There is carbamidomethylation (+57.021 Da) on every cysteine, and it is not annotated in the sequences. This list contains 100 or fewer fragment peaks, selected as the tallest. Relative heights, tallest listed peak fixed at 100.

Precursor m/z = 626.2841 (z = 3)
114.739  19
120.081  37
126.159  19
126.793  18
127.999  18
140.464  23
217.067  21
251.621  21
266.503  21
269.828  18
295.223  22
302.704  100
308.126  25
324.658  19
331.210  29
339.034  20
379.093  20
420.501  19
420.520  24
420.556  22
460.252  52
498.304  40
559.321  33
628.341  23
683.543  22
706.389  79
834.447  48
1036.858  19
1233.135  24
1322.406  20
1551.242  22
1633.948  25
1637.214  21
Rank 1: RTSM(+15.99)GGT(+79.97)QQQFVEGVR
Match confidence: 0.35
Next best: RTS(+79.97)M(+15.99)GGTQQQFVEGVR (0.35); RT(+79.97)SM(+15.99)GGTQQQFVEGVR (0.15)
The fragments leave the site open.
Protein's organism: Homo sapiens
Neutral mass: 1875.830 Da
Ions assigned for the leading candidate:
| m/z | ion |
|---|---|
| 331.21 | y3 |
| 460.25 | y4 |
| 559.32 | y5 |
| 706.39 | y6 |
| 834.45 | y7 |
| 120.08 | immonium F |

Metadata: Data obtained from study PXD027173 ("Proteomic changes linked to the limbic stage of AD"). Biological source: Homo sapiens. enzyme=trypsin. Precursors were fragmented using HCD; instrument: Q Exactive HF.